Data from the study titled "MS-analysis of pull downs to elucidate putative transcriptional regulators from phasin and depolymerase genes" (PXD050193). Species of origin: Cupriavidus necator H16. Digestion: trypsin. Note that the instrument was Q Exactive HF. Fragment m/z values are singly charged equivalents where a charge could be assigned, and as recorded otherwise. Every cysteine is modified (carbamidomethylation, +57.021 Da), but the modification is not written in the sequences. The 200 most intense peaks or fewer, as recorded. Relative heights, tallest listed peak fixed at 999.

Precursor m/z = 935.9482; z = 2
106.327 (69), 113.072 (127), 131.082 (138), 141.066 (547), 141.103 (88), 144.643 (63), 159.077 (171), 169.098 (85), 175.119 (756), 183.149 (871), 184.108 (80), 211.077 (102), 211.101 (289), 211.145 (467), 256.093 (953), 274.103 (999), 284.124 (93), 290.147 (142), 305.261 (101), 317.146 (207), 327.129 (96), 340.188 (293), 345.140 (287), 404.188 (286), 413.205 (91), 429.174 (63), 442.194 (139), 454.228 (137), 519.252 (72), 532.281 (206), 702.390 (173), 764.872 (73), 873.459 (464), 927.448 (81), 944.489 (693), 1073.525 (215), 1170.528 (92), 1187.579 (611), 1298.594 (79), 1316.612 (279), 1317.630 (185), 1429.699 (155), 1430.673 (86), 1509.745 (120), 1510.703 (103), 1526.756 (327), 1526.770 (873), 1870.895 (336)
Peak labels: 175.12: y1 +R | 290.15: y2 +D | 404.19: y3 +N | 532.28: y4 +K | 702.39: y6 +GL | 873.46: y8 +GN | 944.49: y9 +A | 1073.53: y10 +E | 1187.58: y11 +N | 1316.61: y12 +E | 1429.70: y13 +I | 1526.76: y14 +P | 159.08: b2 +GT | 274.10: b3 +D | 345.14: b4 +A | 442.19: b5 +P | 1298.59: y12-H2O | 1509.75: y14-NH3 | 141.07: b2-H2O | 256.09: b3-H2O | 327.13: b4-H2O | 131.08: a2 | 317.15: a4 | 1870.90: p | 141.10: internal AP-CO | 169.10: internal AP | 183.15: internal PI-CO | 211.15: internal PI | 284.12: internal DAP | 340.19: internal PIE | 454.23: internal PIEN
Hits: {"GTDAPIENEAGNGLKNDR": "almost certain, 99%"}
Chemical formula: C75H123N25O31
Calculated monoisotopic mass: 1869.8817 Da
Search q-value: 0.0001
Protein match: Peptidyl-prolyl cis-trans isomerase (ppiB, Q0KCB2)
Position in protein: 65-82
Precursor neutral mass: 1869.882 Da